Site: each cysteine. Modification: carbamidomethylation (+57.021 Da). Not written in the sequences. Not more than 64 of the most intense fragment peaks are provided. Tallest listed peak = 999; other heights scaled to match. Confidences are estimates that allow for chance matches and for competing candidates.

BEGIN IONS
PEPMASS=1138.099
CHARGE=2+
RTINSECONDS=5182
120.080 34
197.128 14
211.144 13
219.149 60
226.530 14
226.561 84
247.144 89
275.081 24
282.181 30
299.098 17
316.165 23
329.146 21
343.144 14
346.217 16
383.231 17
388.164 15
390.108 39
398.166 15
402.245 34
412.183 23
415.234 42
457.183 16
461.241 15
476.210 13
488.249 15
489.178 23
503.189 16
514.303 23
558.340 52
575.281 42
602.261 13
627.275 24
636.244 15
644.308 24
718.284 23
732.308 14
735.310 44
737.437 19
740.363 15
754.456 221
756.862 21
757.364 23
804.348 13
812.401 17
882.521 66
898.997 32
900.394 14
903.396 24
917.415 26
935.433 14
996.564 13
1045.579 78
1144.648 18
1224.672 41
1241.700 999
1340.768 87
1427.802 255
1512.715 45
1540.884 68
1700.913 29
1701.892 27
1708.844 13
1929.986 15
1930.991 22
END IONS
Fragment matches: y3 (402.245); y5 (558.340); y7 (754.456); y8 (882.521); y9 (1045.579); y10 (1144.648); y11 (1241.700); y12 (1340.768); y13 (1427.802); y14 (1540.884); y15 (1700.913); y17 (1929.986); b2 (247.144); b4 (461.241); b5 (575.281); b6 (735.310); b8 (935.433); y7-NH3 (737.437); y11-NH3 (1224.672); b6-NH3 (718.284); b8-H2O (917.415); a2 (219.149); VP internal (197.128); NC internal (275.081); VDN internal (329.146); SVPV internal (383.231); NCI internal (388.164); DNC internal (390.108); PVYQ internal (488.249); VDNC internal (489.178); DNCI internal (503.189); immonium F (120.080); y17+i (1930.991)
Match: FVVDNCISVPVYQPVGVRVQ [confident, 99%]
Modifications: only the fixed ones; Elemental formula: C103H163N27O29S; Explained intensity: 79%; Cleavages seen: 14 of 19; Measured neutral mass: 2274.183 Da; Residues whose order the peaks leave open: F1-V2, P14-V15, G16-V17, R18-Q20

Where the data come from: Origin (species): Fervidobacterium pennivorans DSM 9078. Sample details: strain: DSM 9078; genome: CP003260. Peptides were generated by digestion with trypsin. For these measurements the instrument was Orbitrap Exploris 480.